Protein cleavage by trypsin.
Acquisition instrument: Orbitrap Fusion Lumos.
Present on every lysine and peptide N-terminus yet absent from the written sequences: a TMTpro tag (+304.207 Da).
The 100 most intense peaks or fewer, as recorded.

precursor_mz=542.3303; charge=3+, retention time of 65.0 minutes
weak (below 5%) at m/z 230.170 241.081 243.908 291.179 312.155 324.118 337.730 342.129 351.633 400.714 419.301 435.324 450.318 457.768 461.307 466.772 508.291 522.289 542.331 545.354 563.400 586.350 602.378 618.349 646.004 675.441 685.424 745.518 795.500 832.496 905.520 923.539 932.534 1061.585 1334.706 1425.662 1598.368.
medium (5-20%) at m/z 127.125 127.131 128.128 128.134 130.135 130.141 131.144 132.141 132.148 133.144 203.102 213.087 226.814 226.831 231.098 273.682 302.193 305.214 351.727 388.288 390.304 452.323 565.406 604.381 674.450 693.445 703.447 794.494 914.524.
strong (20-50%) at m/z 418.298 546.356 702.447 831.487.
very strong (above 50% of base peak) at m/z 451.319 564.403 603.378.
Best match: IQGVETELK
Chance of being right: 99%
Could also be: -
Modified residues: only the fixed ones | Chemical formula: C60[13C]14H127N13[15N]4O22 | Monoisotopic mass: 1623.9693 Da | Mass error: -0.1 ppm | Share of listed intensity explained: 82% | Cleavages seen: 8 of 8 | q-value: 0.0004 | Precursor neutral mass: 1623.969 Da | Residues the ladder does not order: none
Marked peaks: reporter ion at 127.125, reporter ion at 127.131, reporter ion at 128.128, reporter ion at 128.134, reporter ion at 130.135, reporter ion at 130.141, reporter ion at 131.144, reporter ion at 132.141, reporter ion at 132.148, reporter ion at 133.144, internal-ET-28 at 203.102, internal-ET-18 at 213.087, internal-ET at 231.098, whole tag at 305.214, a1 at 390.304, b1 at 418.298, b1 13C at 419.301, y1 at 451.319, y1 13C at 452.323, precursor^3+ at 542.331, b2 at 546.356, y2 at 564.403, y2 13C at 565.406, b3-17 at 586.350, b3 at 603.378, b3 13C at 604.381, a4 at 674.450, y3-18 at 675.441, b4-17 at 685.424, y3 at 693.445, b4 at 702.447, b4 13C at 703.447, y4 at 794.494, y4 13C at 795.500, b5 at 831.487, b5 13C at 832.496, y5-18 at 905.520, b6-18 at 914.524, y5 at 923.539, b6 at 932.534, b7 at 1061.585